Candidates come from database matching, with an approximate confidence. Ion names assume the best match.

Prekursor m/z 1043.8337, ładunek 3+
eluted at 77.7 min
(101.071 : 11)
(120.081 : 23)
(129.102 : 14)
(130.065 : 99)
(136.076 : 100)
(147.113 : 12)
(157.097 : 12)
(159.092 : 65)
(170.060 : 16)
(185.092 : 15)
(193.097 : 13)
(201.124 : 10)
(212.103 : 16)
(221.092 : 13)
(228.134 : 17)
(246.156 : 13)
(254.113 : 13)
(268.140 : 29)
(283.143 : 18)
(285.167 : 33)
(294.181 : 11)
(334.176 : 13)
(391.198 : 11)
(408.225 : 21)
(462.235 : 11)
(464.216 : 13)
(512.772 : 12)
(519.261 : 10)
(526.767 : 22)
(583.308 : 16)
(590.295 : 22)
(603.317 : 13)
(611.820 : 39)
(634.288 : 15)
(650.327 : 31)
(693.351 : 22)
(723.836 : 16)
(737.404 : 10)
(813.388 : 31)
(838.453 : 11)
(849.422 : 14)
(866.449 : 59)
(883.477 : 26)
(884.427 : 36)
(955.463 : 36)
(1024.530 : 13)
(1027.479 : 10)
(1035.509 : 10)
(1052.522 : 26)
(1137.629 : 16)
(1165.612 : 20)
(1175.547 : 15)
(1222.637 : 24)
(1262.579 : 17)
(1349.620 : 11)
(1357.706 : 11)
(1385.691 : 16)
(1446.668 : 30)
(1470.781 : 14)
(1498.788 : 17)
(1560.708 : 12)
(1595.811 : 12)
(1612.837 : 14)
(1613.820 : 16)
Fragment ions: 147.113 y1 +K, 294.181 y2 +F, 408.225 y3 +N, 650.327 y5 +NQ, 813.388 y6 +Y, 268.140 b2 +(-17.03)-QR, 849.422 b8, 1035.509 b9 +W, 603.317 b11++ +IG, 1595.811 b14 +YIN, 129.102 y1-H2O, 391.198 y3-NH3, 519.261 y4-NH3, 283.143 int PGQ, 334.176 int IGY, 101.071 immonium Q, 120.081 immonium F, 136.076 immonium Y, 159.092 immonium W
Best match: (-17.03)-QRPGQGLEWIGYINPSTGYTDYNQNFK (0.90)
Formula: C142H201N37O44
Monoisotopic mass: 3128.4628 Da
Share of listed intensity explained: 33%
Observed mass: 3128.479 Da
Order taken from the database: Q1-R2, P3-E8, I10-G11, Y12-N14, P15-D21, N23-Q24

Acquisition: The sample was prepared from Drosophila melanogaster. Proteins were digested with trypsin. Instrument used: Q Exactive. Fragmentation used: HCD.